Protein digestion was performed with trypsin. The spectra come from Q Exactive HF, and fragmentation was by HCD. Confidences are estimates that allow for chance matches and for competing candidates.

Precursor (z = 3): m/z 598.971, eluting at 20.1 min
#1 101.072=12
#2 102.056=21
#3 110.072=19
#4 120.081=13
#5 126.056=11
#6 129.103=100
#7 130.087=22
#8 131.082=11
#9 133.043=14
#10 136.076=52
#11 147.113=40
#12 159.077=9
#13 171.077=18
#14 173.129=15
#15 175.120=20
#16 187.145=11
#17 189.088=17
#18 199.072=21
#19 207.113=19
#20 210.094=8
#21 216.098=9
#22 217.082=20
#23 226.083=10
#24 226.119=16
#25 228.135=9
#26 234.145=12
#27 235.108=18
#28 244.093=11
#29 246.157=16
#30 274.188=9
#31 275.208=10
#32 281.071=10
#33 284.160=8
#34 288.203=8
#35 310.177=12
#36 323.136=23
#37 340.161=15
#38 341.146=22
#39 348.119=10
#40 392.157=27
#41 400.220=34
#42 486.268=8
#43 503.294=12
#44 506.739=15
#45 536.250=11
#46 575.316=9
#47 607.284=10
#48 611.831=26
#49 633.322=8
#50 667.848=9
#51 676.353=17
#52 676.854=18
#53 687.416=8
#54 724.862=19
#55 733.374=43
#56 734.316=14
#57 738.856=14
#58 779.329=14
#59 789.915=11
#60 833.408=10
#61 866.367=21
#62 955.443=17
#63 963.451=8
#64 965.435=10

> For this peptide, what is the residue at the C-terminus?
Lysine, i.e. K.

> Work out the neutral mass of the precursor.
Mass (neutral) 1793.891 Da, computed as (m/z − 1.00728) × 3.

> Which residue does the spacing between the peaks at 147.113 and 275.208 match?
Difference 128.095, in line with lysine (K) (residue mass 128.095).

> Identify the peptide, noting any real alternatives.
ESINEYRTDALNNKK [near certain]

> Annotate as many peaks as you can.
a1 (102.056), y1-H2O (129.103), y1-NH3 (130.087), immonium Y (136.076), y1 (147.113), a2 (189.088), b2-H2O (199.072), b2 (217.082), y2 (275.208), y4-NH3 (486.268), y4 (503.294), int YRTD (536.250), y10++ (611.831), y11++ (676.353), y11++ 13C (676.854), y6 (687.416), y12-NH3++ (724.862), y12++ (733.374), y13++ (789.915)

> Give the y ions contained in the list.
y1, y2, y4, y6, y10, y11, y12 and y13.